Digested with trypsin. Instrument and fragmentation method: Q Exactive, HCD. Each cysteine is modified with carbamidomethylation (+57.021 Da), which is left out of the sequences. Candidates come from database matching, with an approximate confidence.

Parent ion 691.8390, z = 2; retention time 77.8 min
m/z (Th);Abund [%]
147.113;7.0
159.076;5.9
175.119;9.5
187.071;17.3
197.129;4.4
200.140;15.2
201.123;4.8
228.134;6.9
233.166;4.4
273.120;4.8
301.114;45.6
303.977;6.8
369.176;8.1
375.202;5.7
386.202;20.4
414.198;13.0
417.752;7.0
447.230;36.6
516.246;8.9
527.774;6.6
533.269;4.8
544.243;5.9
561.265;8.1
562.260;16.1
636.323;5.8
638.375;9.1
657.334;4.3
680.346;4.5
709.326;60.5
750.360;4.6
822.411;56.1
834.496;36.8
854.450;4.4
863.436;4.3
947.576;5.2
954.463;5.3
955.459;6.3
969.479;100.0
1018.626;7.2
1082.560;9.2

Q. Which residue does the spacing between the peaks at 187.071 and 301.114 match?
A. The step is 114.043; asparagine (N) has residue mass 114.043 and matches it.

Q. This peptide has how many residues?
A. It contains 12 residues.

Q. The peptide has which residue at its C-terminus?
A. R (arginine).

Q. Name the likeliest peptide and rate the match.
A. GENIFIFDGSQR 99%

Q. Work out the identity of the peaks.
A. a2 (159.076), y1 (175.119), b2 (187.071), int. NI-CO (200.140), int. NI (228.134), a3 (273.120), b3 (301.114), int. NIF (375.202), a4 (386.202), b4 (414.198), y4 (447.230), y9-NH3++ (533.269), b5-NH3 (544.243), b5 (561.265), y5 (562.260), y6 (709.326), y7 (822.411), y8 (969.479), y9 (1082.560)